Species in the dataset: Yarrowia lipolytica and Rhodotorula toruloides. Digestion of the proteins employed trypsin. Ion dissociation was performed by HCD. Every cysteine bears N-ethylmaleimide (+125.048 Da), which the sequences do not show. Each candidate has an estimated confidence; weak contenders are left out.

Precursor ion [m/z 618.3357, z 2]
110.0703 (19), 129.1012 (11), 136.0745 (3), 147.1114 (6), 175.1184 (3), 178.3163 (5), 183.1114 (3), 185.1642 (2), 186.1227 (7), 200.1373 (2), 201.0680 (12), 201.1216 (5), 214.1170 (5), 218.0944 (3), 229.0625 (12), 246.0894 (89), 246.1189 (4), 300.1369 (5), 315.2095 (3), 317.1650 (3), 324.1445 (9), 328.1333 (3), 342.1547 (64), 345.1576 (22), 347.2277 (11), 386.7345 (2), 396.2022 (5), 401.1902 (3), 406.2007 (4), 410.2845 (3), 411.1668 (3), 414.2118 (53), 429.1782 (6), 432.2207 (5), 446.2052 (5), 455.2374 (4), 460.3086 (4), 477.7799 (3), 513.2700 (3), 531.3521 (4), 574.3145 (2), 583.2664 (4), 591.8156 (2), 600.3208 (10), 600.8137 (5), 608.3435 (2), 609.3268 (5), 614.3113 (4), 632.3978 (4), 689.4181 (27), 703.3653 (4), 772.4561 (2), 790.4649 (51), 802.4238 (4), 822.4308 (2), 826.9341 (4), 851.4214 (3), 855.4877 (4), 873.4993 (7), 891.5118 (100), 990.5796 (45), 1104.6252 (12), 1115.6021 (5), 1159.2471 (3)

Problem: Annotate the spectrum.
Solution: 129.1012: y1-H2O, 147.1114: y1, 183.1114: int(VT-H2O), 186.1227: int(NV-CO), 201.1216: int(VT), 214.1170: int(NV), 218.0944: a2, 229.0625: b2-NH3, 246.0894: b2, 317.1650: a3, 328.1333: b3-NH3, 345.1576: b3, 347.2277: y3, 386.7345: y8-H2O++, 429.1782: b4-NH3, 446.2052: b4, 460.3086: y4, 531.3521: y5, 609.3268: p-H2O++, 632.3978: y6, 689.4181: y7, 772.4561: y8-H2O, 790.4649: y8, 873.4993: y9-H2O, 891.5118: y9, 990.5796: y10, 1104.6252: y11

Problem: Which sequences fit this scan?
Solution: MNVTTGTALSIK (99%)

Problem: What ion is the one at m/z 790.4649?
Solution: m/z 790.4649, ion y8, the last 8 residues (TGTALSIK), charge 1+.

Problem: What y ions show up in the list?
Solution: y1, y3, y4, y5, y6, y7, y8, y9, y10 and y11.